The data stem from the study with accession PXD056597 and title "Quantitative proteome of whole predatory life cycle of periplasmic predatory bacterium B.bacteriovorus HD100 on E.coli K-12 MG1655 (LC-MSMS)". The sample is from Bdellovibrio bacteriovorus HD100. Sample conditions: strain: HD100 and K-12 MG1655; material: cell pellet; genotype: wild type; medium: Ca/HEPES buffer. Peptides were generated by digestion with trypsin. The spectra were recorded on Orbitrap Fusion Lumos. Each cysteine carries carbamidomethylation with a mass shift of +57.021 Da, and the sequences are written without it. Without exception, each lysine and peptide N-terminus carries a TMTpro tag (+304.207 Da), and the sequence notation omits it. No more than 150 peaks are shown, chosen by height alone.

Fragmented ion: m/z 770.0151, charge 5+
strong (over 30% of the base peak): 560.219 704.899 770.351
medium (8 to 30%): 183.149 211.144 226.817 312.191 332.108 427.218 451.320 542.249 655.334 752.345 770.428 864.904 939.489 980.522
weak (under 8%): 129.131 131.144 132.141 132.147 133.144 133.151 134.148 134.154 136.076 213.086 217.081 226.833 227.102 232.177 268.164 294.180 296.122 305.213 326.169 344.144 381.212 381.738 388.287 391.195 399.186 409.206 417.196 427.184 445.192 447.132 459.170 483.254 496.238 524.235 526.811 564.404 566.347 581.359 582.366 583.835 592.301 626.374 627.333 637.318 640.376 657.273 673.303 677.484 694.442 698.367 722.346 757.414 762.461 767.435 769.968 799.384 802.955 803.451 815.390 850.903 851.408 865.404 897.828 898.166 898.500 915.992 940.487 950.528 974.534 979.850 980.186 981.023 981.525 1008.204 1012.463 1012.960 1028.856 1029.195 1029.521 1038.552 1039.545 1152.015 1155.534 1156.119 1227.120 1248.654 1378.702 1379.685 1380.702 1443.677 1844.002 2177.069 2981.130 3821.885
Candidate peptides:
- YLIQELGREPTPEEIADKMDM[Oxidation]PVDK 55%
- YLIQELGREPTPEEIADKM[Oxidation]DMPVDK 35%
The doubt is over which residue is modified.
Organism: Bdellovibrio bacteriovorus | Measured neutral mass: 3845.039 Da
Peak identities (top candidate):
451.320	y1
566.347	y2
762.461	y4
381.738	y4++
581.359	b2
694.442	b3
802.955	b11++
915.992	b13++
980.522	b14++
897.828	b18+++
979.850	b20+++
1028.856	b21+++
136.076	immonium Y
305.213	intact tag
129.131	reporter ion
131.144	reporter ion
132.141	reporter ion
132.147	reporter ion
133.144	reporter ion
133.151	reporter ion
134.148	reporter ion
134.154	reporter ion
803.451	b11++ 13C
898.166	b18+++ 13C
898.500	b18+++ 13C2
980.186	b20+++ 13C
981.023	b14++ 13C
981.525	b14++ 13C2
1029.195	b21+++ 13C
1029.521	b21+++ 13C2